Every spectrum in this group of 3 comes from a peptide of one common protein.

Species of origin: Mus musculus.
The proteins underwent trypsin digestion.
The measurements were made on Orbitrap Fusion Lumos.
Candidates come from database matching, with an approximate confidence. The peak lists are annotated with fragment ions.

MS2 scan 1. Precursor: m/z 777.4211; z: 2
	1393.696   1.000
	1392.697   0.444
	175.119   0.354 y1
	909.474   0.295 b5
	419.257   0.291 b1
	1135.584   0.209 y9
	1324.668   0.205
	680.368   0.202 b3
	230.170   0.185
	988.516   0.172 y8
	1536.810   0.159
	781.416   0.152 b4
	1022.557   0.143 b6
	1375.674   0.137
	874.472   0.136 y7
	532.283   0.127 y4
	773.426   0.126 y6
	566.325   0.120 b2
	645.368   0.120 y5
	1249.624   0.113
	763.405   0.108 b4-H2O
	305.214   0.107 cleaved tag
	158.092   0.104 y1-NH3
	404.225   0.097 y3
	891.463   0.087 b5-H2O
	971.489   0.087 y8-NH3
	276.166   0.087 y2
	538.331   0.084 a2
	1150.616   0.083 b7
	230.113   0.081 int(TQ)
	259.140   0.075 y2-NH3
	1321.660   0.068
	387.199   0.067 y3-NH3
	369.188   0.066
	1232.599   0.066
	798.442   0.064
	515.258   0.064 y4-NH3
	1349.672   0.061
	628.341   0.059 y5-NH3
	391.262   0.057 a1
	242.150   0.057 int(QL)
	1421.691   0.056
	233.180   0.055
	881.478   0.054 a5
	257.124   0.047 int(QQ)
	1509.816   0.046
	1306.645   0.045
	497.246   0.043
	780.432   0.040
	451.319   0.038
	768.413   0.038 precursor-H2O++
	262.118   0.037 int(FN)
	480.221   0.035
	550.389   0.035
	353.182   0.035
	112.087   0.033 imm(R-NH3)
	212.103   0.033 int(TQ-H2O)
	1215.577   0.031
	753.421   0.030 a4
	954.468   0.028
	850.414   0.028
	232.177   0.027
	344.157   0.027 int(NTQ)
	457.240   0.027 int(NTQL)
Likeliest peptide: [TMTpro]-NFNTQLQQTR
Estimated probability: 99%

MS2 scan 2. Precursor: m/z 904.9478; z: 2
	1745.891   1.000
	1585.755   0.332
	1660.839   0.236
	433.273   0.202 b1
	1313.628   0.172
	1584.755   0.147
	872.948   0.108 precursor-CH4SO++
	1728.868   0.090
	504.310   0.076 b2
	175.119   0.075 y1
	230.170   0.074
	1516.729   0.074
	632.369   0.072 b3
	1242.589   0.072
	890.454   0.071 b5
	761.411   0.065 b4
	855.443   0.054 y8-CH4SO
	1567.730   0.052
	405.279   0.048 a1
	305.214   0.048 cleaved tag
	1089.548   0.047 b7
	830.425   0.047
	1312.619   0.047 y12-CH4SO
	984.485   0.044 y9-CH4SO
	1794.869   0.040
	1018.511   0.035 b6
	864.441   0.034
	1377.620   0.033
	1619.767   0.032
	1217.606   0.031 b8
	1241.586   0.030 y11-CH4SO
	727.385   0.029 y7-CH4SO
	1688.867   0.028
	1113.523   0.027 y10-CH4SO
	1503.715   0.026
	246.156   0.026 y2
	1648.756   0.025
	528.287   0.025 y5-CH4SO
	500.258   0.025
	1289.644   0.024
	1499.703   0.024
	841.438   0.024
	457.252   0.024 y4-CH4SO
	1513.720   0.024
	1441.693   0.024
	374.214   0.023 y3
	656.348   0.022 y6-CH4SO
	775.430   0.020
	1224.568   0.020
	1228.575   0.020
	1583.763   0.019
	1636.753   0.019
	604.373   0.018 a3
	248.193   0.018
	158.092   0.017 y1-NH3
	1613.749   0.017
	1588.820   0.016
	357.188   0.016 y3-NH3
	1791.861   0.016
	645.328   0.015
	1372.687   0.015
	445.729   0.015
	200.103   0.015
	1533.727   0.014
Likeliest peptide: [TMTpro]-QAQEEQAQAM[Oxidation]QAR
Estimated probability: 99%

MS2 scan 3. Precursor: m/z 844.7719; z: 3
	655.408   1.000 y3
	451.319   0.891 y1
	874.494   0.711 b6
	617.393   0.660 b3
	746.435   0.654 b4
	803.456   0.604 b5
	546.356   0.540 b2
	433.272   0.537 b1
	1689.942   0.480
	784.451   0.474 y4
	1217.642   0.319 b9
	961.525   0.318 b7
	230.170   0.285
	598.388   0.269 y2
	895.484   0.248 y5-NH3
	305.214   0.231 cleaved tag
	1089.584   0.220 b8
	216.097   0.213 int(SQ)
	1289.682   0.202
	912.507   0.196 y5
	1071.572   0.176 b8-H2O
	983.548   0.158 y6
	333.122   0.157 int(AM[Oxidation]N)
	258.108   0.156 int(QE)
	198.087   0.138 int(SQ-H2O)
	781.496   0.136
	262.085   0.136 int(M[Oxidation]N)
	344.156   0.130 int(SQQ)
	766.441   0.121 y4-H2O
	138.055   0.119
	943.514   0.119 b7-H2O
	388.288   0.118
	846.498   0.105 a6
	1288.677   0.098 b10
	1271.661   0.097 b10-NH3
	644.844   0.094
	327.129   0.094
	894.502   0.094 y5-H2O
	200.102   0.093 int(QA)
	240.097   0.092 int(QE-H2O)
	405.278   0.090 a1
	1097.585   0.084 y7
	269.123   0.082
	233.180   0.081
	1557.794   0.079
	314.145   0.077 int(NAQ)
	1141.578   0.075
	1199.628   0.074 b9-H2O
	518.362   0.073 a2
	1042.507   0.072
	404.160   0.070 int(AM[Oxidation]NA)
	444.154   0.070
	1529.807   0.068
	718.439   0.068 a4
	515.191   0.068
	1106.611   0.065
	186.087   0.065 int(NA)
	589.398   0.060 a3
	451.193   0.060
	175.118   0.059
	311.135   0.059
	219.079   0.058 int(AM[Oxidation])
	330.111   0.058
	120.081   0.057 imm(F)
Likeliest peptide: [TMTpro]-QLAEGASQQAM[Oxidation]NAQEGFK[TMTpro]
Estimated probability: 99%

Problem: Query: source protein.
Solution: Laminin subunit beta-3 (Lamb3, Q61087).

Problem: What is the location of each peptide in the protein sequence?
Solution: NFNTQLQQTR (837-846), QAQEEQAQAMQAR (1045-1057), QLAEGASQQAMNAQEGFK (1058-1075).

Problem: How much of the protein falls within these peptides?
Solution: Covered: 41 of 1168 residues = 4%.